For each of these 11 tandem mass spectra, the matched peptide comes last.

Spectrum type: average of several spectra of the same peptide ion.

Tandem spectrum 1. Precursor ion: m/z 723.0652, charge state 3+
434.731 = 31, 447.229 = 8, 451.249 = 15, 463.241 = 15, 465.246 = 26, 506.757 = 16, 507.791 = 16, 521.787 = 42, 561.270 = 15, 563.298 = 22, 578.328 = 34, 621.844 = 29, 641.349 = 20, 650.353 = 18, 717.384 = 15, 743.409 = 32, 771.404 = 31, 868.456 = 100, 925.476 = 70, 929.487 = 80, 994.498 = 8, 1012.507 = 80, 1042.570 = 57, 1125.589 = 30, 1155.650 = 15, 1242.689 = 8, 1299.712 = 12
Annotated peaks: y(3) (447.23), y(4) (561.27), y(6) (771.40), y(7) (868.46), y(7)++ (434.73), y(8) (925.48), y(8)++ (463.24), y(9) (1012.51), y(9)++ (506.76), y(10) (1125.59), y(10)++ (563.30), b(7) (743.41), b(8) (929.49), b(8)++ (465.25), b(9) (1042.57), b(9)++ (521.79), b(10) (1155.65), b(10)++ (578.33), b(11) (1242.69), b(11)++ (621.84), b(12) (1299.71), b(12)++ (650.35), y(9)-H2O (994.50), b(12)-H2O++ (641.35), prec-NH3+++ (717.38)
Sequence: VLRPGGYWILSGPPINWNK
Reliability: 0.99
Could also be: n/a
Calculated mass: 2166.1738 Da

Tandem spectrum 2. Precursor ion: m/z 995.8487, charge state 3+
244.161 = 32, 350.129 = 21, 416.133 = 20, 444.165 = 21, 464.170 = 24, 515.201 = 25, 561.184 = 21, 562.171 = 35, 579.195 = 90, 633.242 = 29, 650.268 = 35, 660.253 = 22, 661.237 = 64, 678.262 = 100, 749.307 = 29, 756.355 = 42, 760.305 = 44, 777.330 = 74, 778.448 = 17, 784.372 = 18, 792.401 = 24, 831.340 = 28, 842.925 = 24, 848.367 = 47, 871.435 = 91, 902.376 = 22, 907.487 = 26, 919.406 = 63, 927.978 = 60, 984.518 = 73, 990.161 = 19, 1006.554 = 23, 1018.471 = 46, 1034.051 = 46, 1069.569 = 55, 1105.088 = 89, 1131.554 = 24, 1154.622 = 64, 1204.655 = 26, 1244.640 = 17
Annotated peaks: y(2) (244.16), y(7) (778.45), y(8) (907.49), y(9) (1006.55), y(15)++ (792.40), y(16)++ (842.93), y(17)++ (871.44), y(18)++ (927.98), y(19)++ (984.52), y(20)++ (1034.05), y(21)++ (1069.57), y(22)++ (1105.09), y(23)++ (1154.62), b(3) (350.13), b(4) (464.17), b(5) (579.20), b(6) (678.26), b(7) (777.33), b(8) (848.37), b(9) (919.41), b(10) (1018.47), b(11) (1131.55), b(12) (1244.64), b(5)-H2O (561.18), b(5)-NH3 (562.17), b(6)-H2O (660.25), b(6)-NH3 (661.24), b(7)-NH3 (760.31), b(8)-NH3 (831.34), b(9)-NH3 (902.38), a(6) (650.27), prec-NH3+++ (990.16), int. ADND (416.13), int. DNDV (444.17)
Sequence: YADNDVVAAVILGTGTNAAYVEHANVIPK
Reliability: 0.98
Could also be: n/a
Calculated mass: 2984.5244 Da

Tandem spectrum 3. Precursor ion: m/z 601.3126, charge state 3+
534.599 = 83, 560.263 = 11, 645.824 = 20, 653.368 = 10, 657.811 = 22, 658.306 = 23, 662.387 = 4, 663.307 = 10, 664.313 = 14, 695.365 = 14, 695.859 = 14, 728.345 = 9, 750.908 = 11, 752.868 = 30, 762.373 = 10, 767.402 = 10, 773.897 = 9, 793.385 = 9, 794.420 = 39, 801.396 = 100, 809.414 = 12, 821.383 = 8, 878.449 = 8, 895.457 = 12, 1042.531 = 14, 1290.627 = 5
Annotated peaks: y(5) (653.37), y(6) (767.40), y(7) (895.46), y(8) (1042.53), y(10) (1290.63), y(10)++ (645.82), y(11)++ (695.37), y(12)++ (752.87), y(13)++ (801.40), y(13)+++ (534.60), y(7)-NH3 (878.45), int. PDVTF (560.26), y(11)++ M+1 (695.86)
Sequence: TVPDVTFFQNHQIQK
Reliability: 0.99
Could also be: n/a
Calculated mass: 1800.9159 Da

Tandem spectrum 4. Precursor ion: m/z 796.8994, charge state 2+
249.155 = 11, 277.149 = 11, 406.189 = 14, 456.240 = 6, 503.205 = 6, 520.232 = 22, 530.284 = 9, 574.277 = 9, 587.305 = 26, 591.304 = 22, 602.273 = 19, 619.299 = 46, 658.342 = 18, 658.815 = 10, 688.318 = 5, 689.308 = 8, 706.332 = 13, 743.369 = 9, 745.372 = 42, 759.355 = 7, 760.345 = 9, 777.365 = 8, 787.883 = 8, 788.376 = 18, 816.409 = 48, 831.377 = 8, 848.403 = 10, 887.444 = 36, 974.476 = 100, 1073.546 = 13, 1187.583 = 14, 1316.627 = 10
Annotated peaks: y(5) (530.28), y(6) (587.31), y(7) (658.34), y(8) (745.37), y(9) (816.41), y(10) (887.44), y(11) (974.48), y(12) (1073.55), y(13) (1187.58), y(14) (1316.63), y(14)++ (658.82), b(2) (277.15), b(3) (406.19), b(4) (520.23), b(5) (619.30), b(6) (706.33), b(7) (777.37), b(8) (848.40), b(4)-NH3 (503.21), b(5)-NH3 (602.27), b(6)-H2O (688.32), b(6)-NH3 (689.31), b(7)-H2O (759.36), b(7)-NH3 (760.35), b(8)-NH3 (831.38), a(2) (249.16), a(5) (591.30), prec-H2O++ (787.88), prec-NH3++ (788.38), int. LENV (456.24)
Sequence: YLENVSAASAGPNTAK
Reliability: 0.99
Could also be: n/a
Calculated mass: 1591.7842 Da

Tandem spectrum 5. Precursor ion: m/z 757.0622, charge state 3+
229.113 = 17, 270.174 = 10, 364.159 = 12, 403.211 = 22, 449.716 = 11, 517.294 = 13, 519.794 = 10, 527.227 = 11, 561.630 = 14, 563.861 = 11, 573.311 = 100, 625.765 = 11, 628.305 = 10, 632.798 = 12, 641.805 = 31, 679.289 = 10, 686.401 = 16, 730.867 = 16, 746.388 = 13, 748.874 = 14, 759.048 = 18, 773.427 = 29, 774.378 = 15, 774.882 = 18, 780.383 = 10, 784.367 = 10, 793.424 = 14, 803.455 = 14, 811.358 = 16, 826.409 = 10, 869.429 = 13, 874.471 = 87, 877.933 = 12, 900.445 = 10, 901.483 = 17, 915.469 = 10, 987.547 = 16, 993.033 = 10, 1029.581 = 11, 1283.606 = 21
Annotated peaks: y(3) (403.21), y(5) (573.31), y(6) (686.40), y(7) (773.43), y(8) (874.47), y(9) (987.55), b(11)++ (641.81), b(13)++ (748.87), y(14)-H2O++ (826.41), b(11)-H2O++ (632.80)
Sequence: VGTTIKPFC[+57.0215]DYITSLGLPMR
Reliability: 0.90
Could also be: n/a
Calculated mass: 2268.1646 Da

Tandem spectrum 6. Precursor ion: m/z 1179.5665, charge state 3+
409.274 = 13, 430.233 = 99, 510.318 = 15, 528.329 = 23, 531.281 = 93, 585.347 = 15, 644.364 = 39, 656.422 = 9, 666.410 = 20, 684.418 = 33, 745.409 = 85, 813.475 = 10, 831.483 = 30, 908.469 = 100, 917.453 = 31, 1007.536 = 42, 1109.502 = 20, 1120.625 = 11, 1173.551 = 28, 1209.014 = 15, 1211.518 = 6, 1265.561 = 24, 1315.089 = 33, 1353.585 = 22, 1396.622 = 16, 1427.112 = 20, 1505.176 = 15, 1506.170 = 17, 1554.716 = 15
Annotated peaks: y(4) (430.23), y(5) (531.28), y(6) (644.36), y(7) (745.41), y(8) (908.47), y(9) (1007.54), y(10) (1120.63), y(25)++ (1353.59), y(26)++ (1427.11), b(5) (528.33), b(6) (585.35), b(7) (684.42), b(8) (831.48), b(23)++ (1209.01), b(24)++ (1265.56), b(25)++ (1315.09), b(26)++ (1396.62), b(4)-H2O (409.27), b(5)-H2O (510.32), b(7)-H2O (666.41), b(8)-H2O (813.48), a(7) (656.42), prec-H2O+++ (1173.55)
Sequence: VLTLTGVFGTQELHDDGGGC[+57.0215]DDELVYTLTPASR
Reliability: 0.90
Could also be: n/a
Calculated mass: 3535.6777 Da

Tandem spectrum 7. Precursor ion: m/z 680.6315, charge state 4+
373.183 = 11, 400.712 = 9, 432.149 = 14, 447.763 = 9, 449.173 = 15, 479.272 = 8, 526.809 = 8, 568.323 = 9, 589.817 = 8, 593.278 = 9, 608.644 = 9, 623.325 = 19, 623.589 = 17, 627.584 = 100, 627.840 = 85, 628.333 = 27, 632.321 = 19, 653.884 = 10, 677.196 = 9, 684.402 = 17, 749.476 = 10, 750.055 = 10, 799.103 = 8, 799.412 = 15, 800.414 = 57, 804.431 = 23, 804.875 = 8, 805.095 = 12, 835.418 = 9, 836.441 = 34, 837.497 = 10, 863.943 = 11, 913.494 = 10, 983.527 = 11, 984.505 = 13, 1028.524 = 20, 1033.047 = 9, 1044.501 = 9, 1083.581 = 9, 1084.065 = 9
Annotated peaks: y(6) (684.40), y(7) (799.41), y(11)++ (623.33), y(16)+++ (608.64), y(17)+++ (632.32), y(18)++ (983.53), y(19)++ (1033.05), y(20)++ (1083.58), y(23)+++ (836.44), y(23)++++ (627.58), y(23)++++ M+1 (627.84), y(20)++ M+1 (1084.07)
Sequence: VLPPFTVAAVLRPIHGDHDAIDLPR
Reliability: 0.90
Could also be: n/a
Calculated mass: 2718.4970 Da

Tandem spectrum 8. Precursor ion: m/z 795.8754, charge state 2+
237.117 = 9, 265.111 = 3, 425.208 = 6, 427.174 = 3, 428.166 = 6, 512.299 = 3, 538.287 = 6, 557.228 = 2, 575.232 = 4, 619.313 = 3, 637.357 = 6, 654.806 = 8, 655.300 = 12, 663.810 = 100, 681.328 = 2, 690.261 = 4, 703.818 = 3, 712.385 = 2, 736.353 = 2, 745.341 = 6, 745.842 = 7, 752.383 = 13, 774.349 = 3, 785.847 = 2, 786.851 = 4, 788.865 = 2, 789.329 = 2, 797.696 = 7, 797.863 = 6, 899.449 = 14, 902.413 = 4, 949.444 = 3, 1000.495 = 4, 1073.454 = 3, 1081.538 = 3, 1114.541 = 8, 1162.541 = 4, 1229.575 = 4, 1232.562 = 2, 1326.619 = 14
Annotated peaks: y(3) (425.21), y(4) (538.29), y(5) (637.36), y(6) (752.38), y(7) (899.45), y(8) (1000.50), y(9) (1114.54), y(11) (1326.62), y(11)++ (663.81), y(12)++ (745.34), b(2) (265.11), y(11)-H2O++ (654.81), y(11)-NH3++ (655.30), a(2) (237.12), prec-H2O++ (786.85), int. PDNT (428.17), int. PDNTF (575.23), int. PDNTFD (690.26), y(12)++ M+1 (745.84)
Sequence: TYPDNTFDVIYSR
Reliability: 0.99
Could also be: n/a
Calculated mass: 1589.7362 Da

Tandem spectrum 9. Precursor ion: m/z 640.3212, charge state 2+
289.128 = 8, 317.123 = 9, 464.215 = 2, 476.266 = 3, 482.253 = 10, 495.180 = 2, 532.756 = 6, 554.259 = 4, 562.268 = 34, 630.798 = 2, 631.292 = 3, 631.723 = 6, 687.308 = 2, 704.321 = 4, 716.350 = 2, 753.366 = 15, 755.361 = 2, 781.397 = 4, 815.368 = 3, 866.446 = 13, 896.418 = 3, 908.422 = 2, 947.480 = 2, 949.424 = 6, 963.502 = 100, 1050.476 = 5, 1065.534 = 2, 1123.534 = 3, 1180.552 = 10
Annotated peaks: y(4) (476.27), y(6) (753.37), y(7) (866.45), y(8) (963.50), y(8)++ (482.25), y(9) (1123.53), y(9)++ (562.27), y(10) (1180.55), b(3) (317.12), a(3) (289.13), int. PLNYDT (704.32)
Sequence: VGC[+57.0215]PLNYDTLK
Reliability: 0.99
Could also be: n/a
Calculated mass: 1278.6278 Da

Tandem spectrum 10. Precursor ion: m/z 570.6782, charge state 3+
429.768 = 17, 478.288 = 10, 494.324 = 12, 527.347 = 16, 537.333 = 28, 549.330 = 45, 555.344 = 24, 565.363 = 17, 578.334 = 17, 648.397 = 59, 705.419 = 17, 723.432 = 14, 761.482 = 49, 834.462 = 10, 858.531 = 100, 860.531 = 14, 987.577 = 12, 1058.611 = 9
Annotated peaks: y(4) (478.29), y(5) (549.33), y(6) (648.40), y(7) (761.48), y(8) (858.53), y(8)++ (429.77), y(9) (987.58), y(10) (1058.61), y(11)++ (578.33), b(6) (555.34), b(8) (723.43), b(6)-H2O (537.33), b(8)-H2O (705.42), b(9)-H2O (834.46), a(6) (527.35), int. PLVAL (494.32), int. PLVALA (565.36)
Sequence: VLLAGTPAEPLVALAFK
Reliability: 0.99
Could also be: n/a
Calculated mass: 1709.0127 Da

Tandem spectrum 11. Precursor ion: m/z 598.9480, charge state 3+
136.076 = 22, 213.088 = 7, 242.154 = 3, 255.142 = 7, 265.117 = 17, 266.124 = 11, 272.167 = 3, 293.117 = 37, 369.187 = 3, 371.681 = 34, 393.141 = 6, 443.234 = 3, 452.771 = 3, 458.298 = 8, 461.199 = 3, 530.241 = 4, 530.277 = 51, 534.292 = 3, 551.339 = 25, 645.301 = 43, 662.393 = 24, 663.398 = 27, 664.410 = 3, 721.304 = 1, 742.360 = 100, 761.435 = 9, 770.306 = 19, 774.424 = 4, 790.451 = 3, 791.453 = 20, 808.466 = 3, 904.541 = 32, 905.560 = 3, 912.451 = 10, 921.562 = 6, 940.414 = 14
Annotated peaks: y(2) (272.17), y(4) (443.23), y(5) (530.28), y(6) (645.30), y(7) (742.36), y(7)++ (371.68), y(9) (912.45), b(6) (770.31), b(8) (940.41), y(2)-NH3 (255.14), y(3)-NH3 (369.19), int. PD (213.09), int. YND (393.14), Y immonium (136.08)
Sequence: YDVYNDLGLPDSGNPR
Reliability: 0.99
Could also be: n/a
Calculated mass: 1793.8220 Da

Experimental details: Organism of origin: Zea mays. Fragmented by CID.